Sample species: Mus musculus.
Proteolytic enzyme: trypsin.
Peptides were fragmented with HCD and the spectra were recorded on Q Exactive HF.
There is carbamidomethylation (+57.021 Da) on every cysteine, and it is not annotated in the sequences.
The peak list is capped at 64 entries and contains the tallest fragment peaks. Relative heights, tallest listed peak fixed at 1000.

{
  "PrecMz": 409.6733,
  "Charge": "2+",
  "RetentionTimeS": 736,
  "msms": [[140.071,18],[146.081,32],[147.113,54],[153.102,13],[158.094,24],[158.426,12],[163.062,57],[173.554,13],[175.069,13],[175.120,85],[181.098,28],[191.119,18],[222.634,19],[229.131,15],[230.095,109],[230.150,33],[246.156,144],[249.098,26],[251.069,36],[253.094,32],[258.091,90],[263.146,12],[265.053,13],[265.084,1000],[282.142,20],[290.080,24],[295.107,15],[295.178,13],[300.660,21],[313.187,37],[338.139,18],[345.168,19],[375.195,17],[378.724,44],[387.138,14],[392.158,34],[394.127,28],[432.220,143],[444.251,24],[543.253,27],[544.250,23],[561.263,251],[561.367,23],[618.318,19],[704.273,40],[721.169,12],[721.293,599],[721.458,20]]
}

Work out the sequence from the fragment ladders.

The precursor m/z of 409.6733 at charge 2+ translates to a neutral mass of 817.332 Da.

y series, C-terminal end first, starting from the mass of water plus a proton (19.018):
y1 175.120: +156.102 = R
y2 246.156: +71.036 = A
y3 375.195: +129.039 = E
y4 432.220: +57.025 = G
y5 561.263: +129.043 = E
y6 721.293: +160.030 = C(+57.02)
Difference between MH+ and the last y ion: 97.05 = P

b ladder as read from the N-terminus, with a proton (1.007) as the base:
b2 258.091: +257.084 = possibly C(+57.02) + P, or E + Q
b3 387.138: +129.047 = E

Matched to PCEGEAR, 817.339 Da calc.

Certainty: 0.90
Annotated peaks: y1-NH3 158.094; y1 175.120; y2-NH3 229.131; a2 230.095; y2 246.156; b2 258.091; internal CE 290.080; y3 375.195; b3 387.138; y4 432.220; y5-H2O 543.253; y5 561.263; y6-NH3 704.273; y6 721.293